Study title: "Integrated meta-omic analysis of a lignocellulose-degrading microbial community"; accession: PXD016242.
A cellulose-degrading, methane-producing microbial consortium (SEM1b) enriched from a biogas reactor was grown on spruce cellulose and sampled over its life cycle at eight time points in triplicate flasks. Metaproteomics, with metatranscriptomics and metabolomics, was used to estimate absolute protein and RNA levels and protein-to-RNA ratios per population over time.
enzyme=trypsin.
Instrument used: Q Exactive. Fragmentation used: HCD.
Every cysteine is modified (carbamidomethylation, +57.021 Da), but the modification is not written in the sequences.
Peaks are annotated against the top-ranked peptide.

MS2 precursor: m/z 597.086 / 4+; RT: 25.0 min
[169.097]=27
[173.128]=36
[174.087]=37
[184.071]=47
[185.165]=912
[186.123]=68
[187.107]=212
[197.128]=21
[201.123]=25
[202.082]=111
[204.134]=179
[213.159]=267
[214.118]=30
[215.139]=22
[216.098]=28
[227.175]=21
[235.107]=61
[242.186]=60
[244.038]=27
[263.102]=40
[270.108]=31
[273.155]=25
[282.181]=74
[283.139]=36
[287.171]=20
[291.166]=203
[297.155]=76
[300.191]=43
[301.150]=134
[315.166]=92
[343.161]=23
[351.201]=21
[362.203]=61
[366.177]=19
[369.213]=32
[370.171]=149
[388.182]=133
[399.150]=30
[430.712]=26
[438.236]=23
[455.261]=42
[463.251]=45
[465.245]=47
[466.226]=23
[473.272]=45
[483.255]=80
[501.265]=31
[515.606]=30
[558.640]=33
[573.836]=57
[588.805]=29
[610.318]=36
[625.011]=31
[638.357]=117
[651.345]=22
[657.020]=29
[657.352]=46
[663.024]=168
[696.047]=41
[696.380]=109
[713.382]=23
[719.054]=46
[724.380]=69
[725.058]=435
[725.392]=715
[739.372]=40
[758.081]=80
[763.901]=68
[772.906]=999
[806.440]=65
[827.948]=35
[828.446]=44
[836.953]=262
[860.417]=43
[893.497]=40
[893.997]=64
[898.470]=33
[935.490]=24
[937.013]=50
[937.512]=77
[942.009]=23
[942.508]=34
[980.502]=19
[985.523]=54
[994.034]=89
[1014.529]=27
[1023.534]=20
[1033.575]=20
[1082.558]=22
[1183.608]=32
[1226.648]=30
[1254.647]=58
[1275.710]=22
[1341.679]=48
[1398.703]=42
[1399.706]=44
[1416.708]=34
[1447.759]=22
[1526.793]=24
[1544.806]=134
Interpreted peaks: 173.128 (internal-SL-CO), 174.087 (internal-NS-CO), 184.071 (internal-NS-H2O), 185.165 (a(2)+), 186.123 (y(2)-H2O+), 187.107 (y(2)-NH3+), 197.128 (internal-PV), 201.123 (internal-SL), 202.082 (internal-NS), 204.134 (y(2)+), 213.159 (b(2)+), 214.118 (internal-VN), 216.098 (internal-ASG), 242.186 (internal-LK), 270.108 (internal-PGD), 273.155 (y(3)-H2O+), 282.181 (b(3)-H2O+), 283.139 (internal-SVN-H2O), 291.166 (y(3)+), 297.155 (internal-NSL-H2O), 300.191 (b(3)+), 301.150 (internal-SVN), 315.166 (internal-NSL), 362.203 (y(4)+), 388.182 (internal-SVNS), 399.150 (internal-PGDE), 463.251 (y(5)+), 483.255 (y(14)+++), 515.606 (y(15)+++), 573.836 (y(11)++), 610.318 (y(6)+), 625.011 (y(18)+++), 638.357 (y(12)++), 663.024 (y(19)+++), 696.047 (y(20)+++), 724.380 (y(14)++), 725.058 (y(21)+++), 725.392 (y(21)+++ isotope), 758.081 (y(22)+++), 763.901 (y(15)-H2O++), 772.906 (y(15)++), 806.440 (y(8)+), 827.948 (y(16)-H2O++), 828.446 (y(16)-NH3++), 836.953 (y(16)++), 893.497 (y(17)++), 893.997 (y(17)++ isotope), 937.013 (y(18)++), 937.512 (y(18)++ isotope), 985.523 (y(19)-NH3++), 994.034 (y(19)++), 1033.575 (y(10)+), 1275.710 (y(12)+), 1447.759 (y(14)+), 1526.793 (y(15)-H2O+), 1544.806 (y(15)+)
Possible identities:
1) LVSVNSLKPGDELARPVFTASGK: 99%
Mods: none | Bonds covered: 18 of 22 | Species: Acetivibrio thermocellus | Neutral mass: 2384.315 Da | Stretches of unproven order: G10-D11, A14-R15, P16-V17, G22-K23